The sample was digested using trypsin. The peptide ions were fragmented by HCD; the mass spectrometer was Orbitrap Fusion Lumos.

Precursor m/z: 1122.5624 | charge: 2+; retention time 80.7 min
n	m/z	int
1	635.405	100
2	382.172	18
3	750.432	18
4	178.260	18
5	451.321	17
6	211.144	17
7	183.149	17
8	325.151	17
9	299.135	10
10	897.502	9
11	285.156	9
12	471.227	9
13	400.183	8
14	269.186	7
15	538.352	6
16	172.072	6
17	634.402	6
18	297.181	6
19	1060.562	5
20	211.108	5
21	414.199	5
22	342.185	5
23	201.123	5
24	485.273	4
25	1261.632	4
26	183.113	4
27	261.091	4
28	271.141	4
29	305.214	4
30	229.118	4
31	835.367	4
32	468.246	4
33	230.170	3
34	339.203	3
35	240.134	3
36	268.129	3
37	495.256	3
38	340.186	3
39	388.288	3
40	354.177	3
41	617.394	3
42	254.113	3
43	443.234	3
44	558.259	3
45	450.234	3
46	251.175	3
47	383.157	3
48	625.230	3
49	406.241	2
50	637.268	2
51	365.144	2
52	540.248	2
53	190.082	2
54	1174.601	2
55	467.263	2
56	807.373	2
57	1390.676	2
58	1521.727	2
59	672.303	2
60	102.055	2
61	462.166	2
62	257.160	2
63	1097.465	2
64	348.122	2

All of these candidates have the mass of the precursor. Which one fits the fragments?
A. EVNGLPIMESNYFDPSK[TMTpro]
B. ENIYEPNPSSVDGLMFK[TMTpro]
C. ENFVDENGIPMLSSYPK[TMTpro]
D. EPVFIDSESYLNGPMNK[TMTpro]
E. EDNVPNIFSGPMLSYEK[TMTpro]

Final answer: A, EVNGLPIMESNYFDPSK[TMTpro]. Number of matched b and y ions: 12 for A, 1 for B, 1 for C, 1 for D and 1 for E.

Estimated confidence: almost certain, 99%
Fragment matches: a1 = 102.055 | int. NG = 172.072 | int. LP-CO = 183.149 | a2 = 201.123 | b2-H2O = 211.108 | int. LP = 211.144 | b2 = 229.118 | int. ME = 261.091 | int. VNG = 271.141 | int. NGL = 285.156 | cleaved tag = 305.214 | b3-H2O = 325.151 | int. PIM = 342.185 | int. MES = 348.122 | int. SNY = 365.144 | b4-H2O = 382.172 | b4-NH3 = 383.157 | b4 = 400.183 | y1 = 451.321 | int. MESN = 462.166 | int. PIME = 471.227 | b5-H2O = 495.256 | y2 = 538.352 | int. PIMES = 558.259 | y3-H2O = 617.394 | y3 = 635.405 | int. PIMESN = 672.303 | y4 = 750.432 | y5 = 897.502 | y6 = 1060.562 | y7 = 1174.601 | y8 = 1261.632 | y9 = 1390.676 | y10 = 1521.727